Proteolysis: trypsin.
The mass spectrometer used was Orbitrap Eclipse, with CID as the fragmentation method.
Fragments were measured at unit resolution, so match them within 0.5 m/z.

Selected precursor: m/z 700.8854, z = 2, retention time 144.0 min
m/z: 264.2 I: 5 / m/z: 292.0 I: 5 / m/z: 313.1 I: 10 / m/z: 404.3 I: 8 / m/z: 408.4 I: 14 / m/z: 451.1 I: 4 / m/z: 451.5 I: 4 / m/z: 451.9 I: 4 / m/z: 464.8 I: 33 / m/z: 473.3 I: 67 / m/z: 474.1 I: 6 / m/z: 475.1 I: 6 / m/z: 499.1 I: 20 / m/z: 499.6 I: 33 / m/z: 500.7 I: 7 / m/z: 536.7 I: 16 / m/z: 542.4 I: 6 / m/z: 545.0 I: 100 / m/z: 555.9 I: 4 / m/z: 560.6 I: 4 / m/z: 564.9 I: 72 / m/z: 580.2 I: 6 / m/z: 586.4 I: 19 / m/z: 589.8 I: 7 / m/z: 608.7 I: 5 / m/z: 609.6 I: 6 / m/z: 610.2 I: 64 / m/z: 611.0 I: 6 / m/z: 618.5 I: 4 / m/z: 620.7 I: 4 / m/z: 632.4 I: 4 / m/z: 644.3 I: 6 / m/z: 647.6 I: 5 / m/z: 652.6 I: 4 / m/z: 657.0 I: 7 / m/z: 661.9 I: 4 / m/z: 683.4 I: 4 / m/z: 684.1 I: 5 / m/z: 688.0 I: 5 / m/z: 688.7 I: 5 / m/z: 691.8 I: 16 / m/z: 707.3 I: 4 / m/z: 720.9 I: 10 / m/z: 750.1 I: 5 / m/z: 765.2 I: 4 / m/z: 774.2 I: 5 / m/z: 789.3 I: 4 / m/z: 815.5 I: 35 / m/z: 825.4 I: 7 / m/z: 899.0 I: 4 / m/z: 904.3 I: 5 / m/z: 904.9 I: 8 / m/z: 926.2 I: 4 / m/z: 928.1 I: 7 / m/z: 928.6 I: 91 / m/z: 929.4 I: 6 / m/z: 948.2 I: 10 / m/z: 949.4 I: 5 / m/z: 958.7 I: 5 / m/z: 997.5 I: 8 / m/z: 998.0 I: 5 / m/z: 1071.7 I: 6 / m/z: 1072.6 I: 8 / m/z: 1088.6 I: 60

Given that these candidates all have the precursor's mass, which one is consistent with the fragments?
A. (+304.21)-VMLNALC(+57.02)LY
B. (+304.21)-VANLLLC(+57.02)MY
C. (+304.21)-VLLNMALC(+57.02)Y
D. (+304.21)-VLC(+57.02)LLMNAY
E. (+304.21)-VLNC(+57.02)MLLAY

B, i.e. (+304.21)-VANLLLC(+57.02)MY.

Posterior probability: 0.99
Peaks accounted for: 313.1 -> y(2) | 404.3 -> b(1) | 473.3 -> y(3) | 474.1 -> y(3) isotope | 586.4 -> y(4) | 691.8 -> parent-H2O++ | 815.5 -> b(5) | 928.6 -> b(6) | 997.5 -> y(8) | 1071.7 -> b(7)-NH3 | 1088.6 -> b(7)